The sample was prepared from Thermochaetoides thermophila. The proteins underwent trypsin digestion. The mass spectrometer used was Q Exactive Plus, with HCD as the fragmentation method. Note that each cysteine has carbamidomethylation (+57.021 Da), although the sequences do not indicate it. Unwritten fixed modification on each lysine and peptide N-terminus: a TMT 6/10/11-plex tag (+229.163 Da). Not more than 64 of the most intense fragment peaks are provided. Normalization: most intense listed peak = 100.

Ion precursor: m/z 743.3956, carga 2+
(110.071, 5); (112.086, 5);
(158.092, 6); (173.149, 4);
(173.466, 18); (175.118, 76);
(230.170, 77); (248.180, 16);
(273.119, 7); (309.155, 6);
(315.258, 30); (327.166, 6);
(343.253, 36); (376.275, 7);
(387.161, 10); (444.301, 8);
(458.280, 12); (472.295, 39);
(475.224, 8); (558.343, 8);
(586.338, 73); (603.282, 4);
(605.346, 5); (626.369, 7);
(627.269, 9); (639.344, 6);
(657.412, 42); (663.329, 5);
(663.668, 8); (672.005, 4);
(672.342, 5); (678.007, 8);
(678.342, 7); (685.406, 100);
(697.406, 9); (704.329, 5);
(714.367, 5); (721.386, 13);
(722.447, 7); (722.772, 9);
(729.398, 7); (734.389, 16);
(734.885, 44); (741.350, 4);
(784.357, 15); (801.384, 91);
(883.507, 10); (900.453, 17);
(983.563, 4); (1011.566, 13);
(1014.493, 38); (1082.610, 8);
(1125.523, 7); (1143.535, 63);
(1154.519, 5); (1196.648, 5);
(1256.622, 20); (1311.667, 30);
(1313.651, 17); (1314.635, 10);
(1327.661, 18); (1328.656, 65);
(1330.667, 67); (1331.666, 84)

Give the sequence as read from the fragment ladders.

Precursor (2+) at m/z 743.3956: neutral mass 1484.777 Da.

y series (read from the C-terminus; start 19.018, water plus a proton):
y1 175.118: +156.100 = R
y ion 475.224: +300.106 = a gap, perhaps H + Y, or N + W
y ion 603.282: +128.058 = Q
y ion 704.329: +101.047 = T
y ion 801.384: +97.055 = P
y ion 900.453: +99.069 = V
y ion 1014.493: +114.040 = N
y ion 1143.535: +129.042 = E
From the last y ion to the intact peptide (MH+): 342.25 = L/I with the terminal +229.16

Series: b; read from: N-terminus; start: a proton (1.007):
b1 343.253: +342.246 = L/I with the terminal +229.16
b2 472.295: +129.042 = E
b3 586.338: +114.043 = N
b4 685.406: +99.068 = V
b6 883.507: +198.101 = a gap, perhaps P + T
b7 1011.566: +128.059 = Q
b8 1082.610: +71.044 = A
b9 1196.648: +114.038 = N
b10 1311.667: +115.019 = D
Last b ion to MH+ minus water: 156.11 = R

IENVPTQANDR, calculated mass 1484.779 Da, is the peptide that was matched. The ladders do not distinguish L from I.

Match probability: 0.99
What each peak is: 112.086 immonium R-NH3; 158.092 y_1-NH3; 175.118 y_1; 230.170 whole tag; 273.119 y_2-NH3; 309.155 int. PTQ-H2O; 315.258 a_1; 327.166 int. PTQ; 343.253 b_1; 387.161 y_3-NH3; 444.301 a_2; 472.295 b_2; 475.224 y_4; 558.343 a_3; 586.338 b_3; 603.282 y_5; 627.269 int. PTQAND; 657.412 a_4; 685.406 b_4; 704.329 y_6; 734.389 precursor-H2O^2; 734.885 precursor-NH3^2; 784.357 y_7-NH3; 801.384 y_7; 883.507 b_6; 900.453 y_8; 983.563 a_7; 1011.566 b_7; 1014.493 y_9; 1082.610 b_8; 1125.523 y_10-H2O; 1143.535 y_10; 1196.648 b_9; 1311.667 b_10